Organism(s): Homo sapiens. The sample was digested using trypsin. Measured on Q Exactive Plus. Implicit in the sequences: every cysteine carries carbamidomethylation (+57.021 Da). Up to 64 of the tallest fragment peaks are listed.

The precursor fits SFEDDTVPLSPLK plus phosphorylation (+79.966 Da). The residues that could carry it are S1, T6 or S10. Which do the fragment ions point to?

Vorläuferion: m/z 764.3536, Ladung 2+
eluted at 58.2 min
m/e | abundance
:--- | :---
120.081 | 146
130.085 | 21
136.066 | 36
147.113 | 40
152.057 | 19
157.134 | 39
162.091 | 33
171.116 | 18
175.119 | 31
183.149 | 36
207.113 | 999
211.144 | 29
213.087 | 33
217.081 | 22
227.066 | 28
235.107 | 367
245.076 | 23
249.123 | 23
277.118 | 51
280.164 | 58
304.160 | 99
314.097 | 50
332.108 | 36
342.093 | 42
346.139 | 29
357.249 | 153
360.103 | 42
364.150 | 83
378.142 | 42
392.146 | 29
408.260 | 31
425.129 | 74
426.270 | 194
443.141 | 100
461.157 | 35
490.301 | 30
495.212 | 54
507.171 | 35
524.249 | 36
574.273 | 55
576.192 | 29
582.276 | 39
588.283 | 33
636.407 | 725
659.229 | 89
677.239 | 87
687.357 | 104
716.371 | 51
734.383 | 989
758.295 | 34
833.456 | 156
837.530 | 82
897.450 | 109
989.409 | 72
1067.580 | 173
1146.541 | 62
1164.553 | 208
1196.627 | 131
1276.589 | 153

It is on S10, making the peptide SFEDDTVPLS(ph)PLK. A fit to y4 at 524.249, y6 at 734.383 and y7 at 833.456 is obtained with S10 and not with T6. b2 at 235.107, y6 at 734.383 and y10 at 1164.553 can be explained by S10 but not by S1.

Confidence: high
Assigned peaks: 147.113 -> y1 +K | 357.249 -> y3 +PL | 524.249 -> y4 +S(ph) | 734.383 -> y6 +PL | 833.456 -> y7 +V | 1164.553 -> y10 +DDT | 235.107 -> b2 +SF | 364.150 -> b3 +E | 130.085 -> y1-NH3 | 426.270 -> y4-H3PO4 | 636.407 -> y6-H3PO4 | 716.371 -> y6-H2O | 1146.541 -> y10-H2O | 574.273 -> y10-NH3²⁺ | 346.139 -> b3-H2O | 576.192 -> b5-H2O | 677.239 -> b6-H2O | 207.113 -> a2 | 183.149 -> internal-PL-CO | 211.144 -> internal-PL | 217.081 -> internal-DT | 227.066 -> internal-ED-H2O | 245.076 -> internal-ED | 249.123 -> internal-FE-CO | 277.118 -> internal-FE | 314.097 -> internal-DDT-H2O | 332.108 -> internal-DDT | 342.093 -> internal-EDD-H2O | 360.103 -> internal-EDD | 378.142 -> internal-PLS(ph) | 392.146 -> internal-FED | 507.171 -> internal-FEDD | 588.283 -> internal-PLS(ph)PL | 120.081 -> imm(F)